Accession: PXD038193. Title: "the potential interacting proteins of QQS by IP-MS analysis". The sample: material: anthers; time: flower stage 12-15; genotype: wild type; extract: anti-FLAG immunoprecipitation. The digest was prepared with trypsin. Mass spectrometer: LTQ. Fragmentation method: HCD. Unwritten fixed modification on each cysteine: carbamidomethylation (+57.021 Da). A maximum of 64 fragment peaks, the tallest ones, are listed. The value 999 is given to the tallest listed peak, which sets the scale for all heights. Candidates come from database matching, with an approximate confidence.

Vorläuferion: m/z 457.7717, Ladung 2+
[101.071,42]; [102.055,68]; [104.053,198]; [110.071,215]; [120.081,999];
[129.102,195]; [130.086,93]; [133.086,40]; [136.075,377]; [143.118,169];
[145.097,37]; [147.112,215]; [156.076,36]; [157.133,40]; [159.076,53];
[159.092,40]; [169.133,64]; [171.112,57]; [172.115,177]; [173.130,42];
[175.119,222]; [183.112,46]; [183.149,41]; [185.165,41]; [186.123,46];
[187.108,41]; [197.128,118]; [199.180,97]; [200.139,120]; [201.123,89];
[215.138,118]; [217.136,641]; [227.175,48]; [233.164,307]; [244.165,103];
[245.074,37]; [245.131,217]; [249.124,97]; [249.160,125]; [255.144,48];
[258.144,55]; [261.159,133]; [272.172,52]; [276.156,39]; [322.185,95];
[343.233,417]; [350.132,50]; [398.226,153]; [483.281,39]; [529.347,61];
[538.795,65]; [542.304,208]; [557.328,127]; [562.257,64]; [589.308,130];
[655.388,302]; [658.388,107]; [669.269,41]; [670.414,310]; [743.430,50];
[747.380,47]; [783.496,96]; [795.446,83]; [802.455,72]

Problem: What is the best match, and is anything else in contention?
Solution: MLIVDPVK
Confidence in the match: 99%

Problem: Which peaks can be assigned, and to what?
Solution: 147.112 y1 | 343.233 y3 | 557.328 y5 | 670.414 y6 | 783.496 y7 | 245.131 b2 | 129.102 y1-H2O | 130.086 y1-NH3 | 217.136 a2 | 104.053 immonium M